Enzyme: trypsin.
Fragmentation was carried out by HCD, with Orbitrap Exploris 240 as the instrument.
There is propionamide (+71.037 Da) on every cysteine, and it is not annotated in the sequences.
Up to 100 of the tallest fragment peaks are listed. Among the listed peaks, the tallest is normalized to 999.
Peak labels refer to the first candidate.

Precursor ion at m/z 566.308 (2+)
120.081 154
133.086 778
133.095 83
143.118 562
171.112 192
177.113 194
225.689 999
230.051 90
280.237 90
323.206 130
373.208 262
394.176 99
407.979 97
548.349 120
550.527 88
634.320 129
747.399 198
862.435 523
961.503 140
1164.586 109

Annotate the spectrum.
m/z 373.21: y3 +PEK
m/z 634.32: y5 +FN
m/z 747.40: y6 +L
m/z 862.44: y7 +D
m/z 961.50: y8 +V
m/z 171.11: b2 +GL
m/z 143.12: a2
m/z 120.08: imm(F)

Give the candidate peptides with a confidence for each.
GLVDLFNPEK
Posterior probability: 0.99

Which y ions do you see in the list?
y3, y5, y6, y7 and y8.

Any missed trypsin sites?
No, none.

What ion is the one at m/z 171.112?
The peak at m/z 171.112 is the ion b2, which here means the first 2 residues (GL), charge 1+.

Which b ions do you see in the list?
b2.